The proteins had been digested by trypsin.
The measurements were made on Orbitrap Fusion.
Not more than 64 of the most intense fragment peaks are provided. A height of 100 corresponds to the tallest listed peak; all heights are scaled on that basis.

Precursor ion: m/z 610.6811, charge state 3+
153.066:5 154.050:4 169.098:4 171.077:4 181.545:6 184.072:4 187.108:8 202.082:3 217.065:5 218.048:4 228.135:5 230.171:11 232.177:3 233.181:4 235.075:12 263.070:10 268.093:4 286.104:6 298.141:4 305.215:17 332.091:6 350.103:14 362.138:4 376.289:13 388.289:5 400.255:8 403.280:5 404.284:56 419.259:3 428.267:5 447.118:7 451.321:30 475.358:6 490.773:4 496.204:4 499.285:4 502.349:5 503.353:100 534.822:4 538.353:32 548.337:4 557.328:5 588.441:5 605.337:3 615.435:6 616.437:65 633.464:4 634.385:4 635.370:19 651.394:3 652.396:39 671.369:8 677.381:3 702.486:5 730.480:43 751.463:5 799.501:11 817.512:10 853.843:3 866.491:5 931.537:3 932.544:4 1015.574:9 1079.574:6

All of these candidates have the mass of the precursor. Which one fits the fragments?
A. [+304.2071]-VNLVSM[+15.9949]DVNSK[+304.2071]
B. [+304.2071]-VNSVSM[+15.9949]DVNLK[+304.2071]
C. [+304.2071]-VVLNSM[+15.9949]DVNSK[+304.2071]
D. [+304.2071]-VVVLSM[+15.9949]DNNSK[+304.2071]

C, [+304.2071]-VVLNSM[+15.9949]DVNSK[+304.2071].

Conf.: 99%
Annotation: 503.353 is b2, 616.437 is b3, 404.284 is b1, 730.480 is b4, 652.396 is y3, 538.353 is y2, 451.321 is y1, 635.370 is y3-NH3, 305.215 is intact tag, 350.103 is int. SM[+15.9949]D, 376.289 is a1, 235.075 is int. SM[+15.9949], 799.501 is b5-H2O, 817.512 is b5, 263.070 is int. M[+15.9949]D, 1015.574 is b7-CH4SO, 1079.574 is b7, 332.091 is int. SM[+15.9949]D-H2O, 475.358 is a2, 866.491 is y5, 751.463 is y4, 702.486 is a4, 588.441 is a3, 217.065 is int. SM[+15.9949]-H2O, 228.135 is int. LN, 184.072 is int. NS-H2O, 362.138 is int. M[+15.9949]DV, 634.385 is y3-H2O, 202.082 is int. NS